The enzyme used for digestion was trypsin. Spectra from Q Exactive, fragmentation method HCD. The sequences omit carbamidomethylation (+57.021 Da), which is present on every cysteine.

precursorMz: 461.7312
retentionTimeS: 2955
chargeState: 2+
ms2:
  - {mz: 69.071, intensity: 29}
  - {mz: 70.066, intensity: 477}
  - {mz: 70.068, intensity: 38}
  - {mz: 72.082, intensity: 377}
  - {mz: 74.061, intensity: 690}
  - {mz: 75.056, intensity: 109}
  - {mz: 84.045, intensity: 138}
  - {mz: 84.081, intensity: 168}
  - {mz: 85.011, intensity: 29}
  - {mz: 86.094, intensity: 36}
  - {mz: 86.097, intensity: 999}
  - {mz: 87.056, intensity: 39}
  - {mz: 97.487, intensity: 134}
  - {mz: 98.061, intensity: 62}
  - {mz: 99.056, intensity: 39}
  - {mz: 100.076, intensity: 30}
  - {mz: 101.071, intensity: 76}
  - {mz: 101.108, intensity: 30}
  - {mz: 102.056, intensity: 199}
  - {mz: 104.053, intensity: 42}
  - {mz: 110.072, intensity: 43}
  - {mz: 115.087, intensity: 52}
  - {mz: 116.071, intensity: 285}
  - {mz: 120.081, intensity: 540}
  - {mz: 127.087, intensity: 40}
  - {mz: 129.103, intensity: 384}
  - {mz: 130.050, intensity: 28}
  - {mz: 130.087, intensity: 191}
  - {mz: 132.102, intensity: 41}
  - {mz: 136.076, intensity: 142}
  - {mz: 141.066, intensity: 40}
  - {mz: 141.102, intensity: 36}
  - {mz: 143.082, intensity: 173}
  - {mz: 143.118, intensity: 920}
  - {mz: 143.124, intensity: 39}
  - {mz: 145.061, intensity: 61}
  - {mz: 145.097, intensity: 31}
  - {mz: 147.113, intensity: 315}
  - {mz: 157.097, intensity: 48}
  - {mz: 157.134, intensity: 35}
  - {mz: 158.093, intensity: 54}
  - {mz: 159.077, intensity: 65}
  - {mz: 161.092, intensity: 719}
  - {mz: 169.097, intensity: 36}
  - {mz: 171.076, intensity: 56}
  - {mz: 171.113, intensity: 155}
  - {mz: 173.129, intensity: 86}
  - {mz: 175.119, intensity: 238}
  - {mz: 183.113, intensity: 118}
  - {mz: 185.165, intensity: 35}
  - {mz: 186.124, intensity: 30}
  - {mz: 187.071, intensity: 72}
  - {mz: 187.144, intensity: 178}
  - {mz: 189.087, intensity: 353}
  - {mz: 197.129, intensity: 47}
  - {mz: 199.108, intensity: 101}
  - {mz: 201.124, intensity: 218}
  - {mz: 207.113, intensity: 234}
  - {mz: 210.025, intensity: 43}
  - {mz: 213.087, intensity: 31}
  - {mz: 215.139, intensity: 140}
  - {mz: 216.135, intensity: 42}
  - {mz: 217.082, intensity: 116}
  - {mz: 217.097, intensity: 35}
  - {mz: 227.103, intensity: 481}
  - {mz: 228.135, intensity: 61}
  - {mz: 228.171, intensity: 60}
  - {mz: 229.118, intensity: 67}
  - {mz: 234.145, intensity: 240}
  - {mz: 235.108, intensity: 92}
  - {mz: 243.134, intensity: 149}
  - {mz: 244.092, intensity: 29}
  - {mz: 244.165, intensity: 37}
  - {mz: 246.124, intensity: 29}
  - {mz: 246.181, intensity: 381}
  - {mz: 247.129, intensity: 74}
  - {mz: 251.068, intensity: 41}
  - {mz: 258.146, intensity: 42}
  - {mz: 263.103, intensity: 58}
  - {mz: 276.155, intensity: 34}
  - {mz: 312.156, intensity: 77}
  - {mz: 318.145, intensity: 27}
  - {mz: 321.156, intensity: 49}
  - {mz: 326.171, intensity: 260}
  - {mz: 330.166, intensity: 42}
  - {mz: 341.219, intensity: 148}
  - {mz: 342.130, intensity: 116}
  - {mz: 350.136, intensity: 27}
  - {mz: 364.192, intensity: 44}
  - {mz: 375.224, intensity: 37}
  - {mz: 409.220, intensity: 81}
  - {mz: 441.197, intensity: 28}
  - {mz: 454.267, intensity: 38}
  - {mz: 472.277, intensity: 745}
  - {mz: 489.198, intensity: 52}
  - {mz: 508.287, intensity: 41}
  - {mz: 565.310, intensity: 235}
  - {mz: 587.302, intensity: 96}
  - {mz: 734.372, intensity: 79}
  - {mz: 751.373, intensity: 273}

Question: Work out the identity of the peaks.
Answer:
- y1 +K, 147.11
- y2 +V, 246.18
- y3 +Q[+0.9840], 375.22
- y4 +P, 472.28
- y5 +D, 587.30
- y6 +F, 734.37
- b2 +TS, 189.09
- y1-H2O, 129.10
- y1-NH3, 130.09
- y2-H2O, 228.17
- y4-H2O, 454.27
- b2-H2O, 171.08
- b3-H2O, 318.15
- a1, 74.06
- a2, 161.09
- internal PQ[+0.9840]V, 326.17
- internal DPQ[+0.9840], 342.13
- internal SFD, 350.14
- internal DPQ[+0.9840]V, 441.20
- internal FDPQ[+0.9840], 489.20
- imm. P, 70.07
- imm. V, 72.08
- imm. K-NH3, 84.08
- imm. K, 101.11
- imm. F, 120.08

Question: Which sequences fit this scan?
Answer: TSFDPQ[+0.9840]VK
Match confidence: almost certain, 99%
Other candidates: none

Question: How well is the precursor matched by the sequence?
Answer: Taking 461.7295 as the calculated m/z, the error equals +3.8 ppm.

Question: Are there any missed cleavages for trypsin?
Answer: None present.